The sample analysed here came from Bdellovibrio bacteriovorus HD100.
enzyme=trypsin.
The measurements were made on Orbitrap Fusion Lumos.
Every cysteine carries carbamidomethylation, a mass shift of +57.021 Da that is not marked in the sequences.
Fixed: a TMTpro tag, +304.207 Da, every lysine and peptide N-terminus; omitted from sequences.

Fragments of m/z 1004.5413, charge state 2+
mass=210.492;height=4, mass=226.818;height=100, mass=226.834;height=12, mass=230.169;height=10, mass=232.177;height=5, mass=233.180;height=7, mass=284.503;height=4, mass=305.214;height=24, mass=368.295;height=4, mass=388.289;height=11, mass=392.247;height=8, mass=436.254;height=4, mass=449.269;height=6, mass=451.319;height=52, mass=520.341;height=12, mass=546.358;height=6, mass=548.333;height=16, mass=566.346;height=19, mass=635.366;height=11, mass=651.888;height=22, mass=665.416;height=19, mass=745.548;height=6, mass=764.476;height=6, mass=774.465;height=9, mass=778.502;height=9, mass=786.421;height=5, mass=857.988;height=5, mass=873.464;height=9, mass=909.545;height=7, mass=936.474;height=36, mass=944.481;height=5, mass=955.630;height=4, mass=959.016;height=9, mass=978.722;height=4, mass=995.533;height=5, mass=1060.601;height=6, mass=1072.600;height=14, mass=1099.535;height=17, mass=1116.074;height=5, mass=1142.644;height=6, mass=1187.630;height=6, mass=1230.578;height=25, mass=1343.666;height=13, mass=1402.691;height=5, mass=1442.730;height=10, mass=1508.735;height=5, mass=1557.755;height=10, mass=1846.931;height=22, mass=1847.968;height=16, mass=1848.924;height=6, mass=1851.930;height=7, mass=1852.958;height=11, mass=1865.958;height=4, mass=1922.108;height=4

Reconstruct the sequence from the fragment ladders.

With m/z 1004.5413 and charge 2+, the precursor has a neutral mass of 2007.068 Da.

Reading from the C-terminal end, the y series starts at water plus a proton (19.018):
y1 451.319: +432.301 = K(+304.21)
y2 566.346: +115.027 = D
y3 665.416: +99.070 = V
y4 778.502: +113.086 = L/I
y5 909.545: +131.043 = M
y6 1072.600: +163.055 = Y
y7 1187.630: +115.030 = D
Subtract the last y ion from the whole peptide (MH+): 820.45 = an unresolved gap

b series, reading in from the N-terminus, initial value a proton (1.007):
b1 392.247: +391.240 = S with the terminal +304.21
b2 449.269: +57.022 = G
b3 548.333: +99.064 = V
b4 635.366: +87.033 = S
b6 936.474: +301.108 = maybe D + W; order not shown
b7 1099.535: +163.061 = Y
b8 1230.578: +131.043 = M
b9 1343.666: +113.088 = L/I
b10 1442.730: +99.064 = V
b11 1557.755: +115.025 = D
From the last b ion to the whole peptide (MH+, less water): 432.31 = K(+304.21)

The complement of y 1187.630 lies 186.09 from b 635.366: W

Match: SGVSWDYMIVDK, calculated mass 2007.063 Da. The ladders do not distinguish L from I.

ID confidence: confident
What each peak is: 305.214 [intact tag], 392.247 [b1], 449.269 [b2], 451.319 [y1], 520.341 [a3], 548.333 [b3], 566.346 [y2], 635.366 [b4], 665.416 [y3], 778.502 [y4], 909.545 [y5], 936.474 [b6], 995.533 [precursor-18(2+)], 1072.600 [y6], 1099.535 [b7], 1187.630 [y7], 1230.578 [b8], 1343.666 [b9], 1442.730 [b10], 1557.755 [b11]